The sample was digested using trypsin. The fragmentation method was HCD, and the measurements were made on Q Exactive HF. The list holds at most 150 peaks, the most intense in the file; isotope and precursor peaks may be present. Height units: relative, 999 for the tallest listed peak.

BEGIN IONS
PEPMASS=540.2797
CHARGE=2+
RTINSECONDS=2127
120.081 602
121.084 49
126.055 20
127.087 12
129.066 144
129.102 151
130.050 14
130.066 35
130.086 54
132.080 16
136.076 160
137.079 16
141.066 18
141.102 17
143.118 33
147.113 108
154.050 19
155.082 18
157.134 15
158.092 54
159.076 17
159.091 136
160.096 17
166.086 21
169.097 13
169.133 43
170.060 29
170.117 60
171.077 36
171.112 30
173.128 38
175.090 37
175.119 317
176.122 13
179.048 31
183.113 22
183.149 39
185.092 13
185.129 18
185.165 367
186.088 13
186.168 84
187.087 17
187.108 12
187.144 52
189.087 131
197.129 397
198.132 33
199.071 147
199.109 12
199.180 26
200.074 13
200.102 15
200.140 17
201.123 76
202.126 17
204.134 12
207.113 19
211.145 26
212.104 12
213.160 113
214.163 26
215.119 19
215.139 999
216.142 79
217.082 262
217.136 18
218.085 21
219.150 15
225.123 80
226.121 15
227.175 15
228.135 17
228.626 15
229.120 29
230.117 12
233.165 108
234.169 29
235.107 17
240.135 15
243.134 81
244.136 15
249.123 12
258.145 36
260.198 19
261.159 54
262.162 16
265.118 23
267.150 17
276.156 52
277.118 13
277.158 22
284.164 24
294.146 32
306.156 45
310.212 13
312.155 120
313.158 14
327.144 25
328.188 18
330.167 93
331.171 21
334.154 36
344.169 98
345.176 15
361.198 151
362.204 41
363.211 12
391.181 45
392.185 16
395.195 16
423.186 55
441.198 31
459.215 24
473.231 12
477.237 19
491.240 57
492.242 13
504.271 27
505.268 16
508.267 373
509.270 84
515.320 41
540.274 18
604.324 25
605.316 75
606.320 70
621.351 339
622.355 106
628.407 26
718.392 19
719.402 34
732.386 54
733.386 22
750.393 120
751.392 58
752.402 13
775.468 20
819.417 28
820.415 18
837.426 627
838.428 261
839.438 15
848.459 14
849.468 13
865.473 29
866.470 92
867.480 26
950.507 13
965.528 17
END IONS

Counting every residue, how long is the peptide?
8 residues long.

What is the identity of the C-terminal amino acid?
R, that is, arginine.

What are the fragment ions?
175.12 = y(1) +R; 361.20 = y(2) +W; 508.27 = y(3) +F; 621.35 = y(4) +I; 750.39 = y(5) +E; 837.43 = y(6) +S; 950.51 = y(7) +I; 243.13 = b(2) +EI; 330.17 = b(3) +S; 158.09 = y(1)-NH3; 344.17 = y(2)-NH3; 491.24 = y(3)-NH3; 604.32 = y(4)-NH3; 732.39 = y(5)-H2O; 819.42 = y(6)-H2O; 225.12 = b(2)-H2O; 312.16 = b(3)-H2O; 441.20 = b(4)-H2O; 215.14 = a(2); 173.13 = int IS-CO; 183.11 = int IS-H2O; 189.09 = int SE-CO; 199.07 = int SE-H2O; 201.12 = int IS; 217.08 = int SE; 233.17 = int IF-CO; 261.16 = int IF; 334.15 = int FW; 477.24 = int SEIF; 120.08 = Imm-F; 159.09 = Imm-W; 121.08 = Imm-F isotope; 160.10 = Imm-W isotope; 176.12 = y(1) isotope; 200.07 = int SE-H2O isotope; 202.13 = int IS isotope; 216.14 = a(2) isotope; 218.09 = int SE isotope; 234.17 = int IF-CO isotope; 244.14 = b(2) isotope; 262.16 = int IF isotope; 313.16 = b(3)-H2O isotope; 331.17 = b(3) isotope; 345.18 = y(2)-NH3 isotope; 362.20 = y(2) isotope; 363.21 = y(2) 2nd isotope; 492.24 = y(3)-NH3 isotope; 509.27 = y(3) isotope; 622.36 = y(4) isotope; 733.39 = y(5)-H2O isotope; 751.39 = y(5) isotope; 752.40 = y(5) 2nd isotope; 820.42 = y(6)-H2O isotope; 838.43 = y(6) isotope; 839.44 = y(6) 2nd isotope

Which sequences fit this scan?
EISEIFWR
Match confidence: 0.99

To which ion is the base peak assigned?
You are looking at a(2) at m/z 215.139, which corresponds to the first 2 residues (EI), charge 1+, minus CO.

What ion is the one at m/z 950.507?
m/z 950.507 is due to y(7), that is, the last 7 residues (ISEIFWR), charge 1+.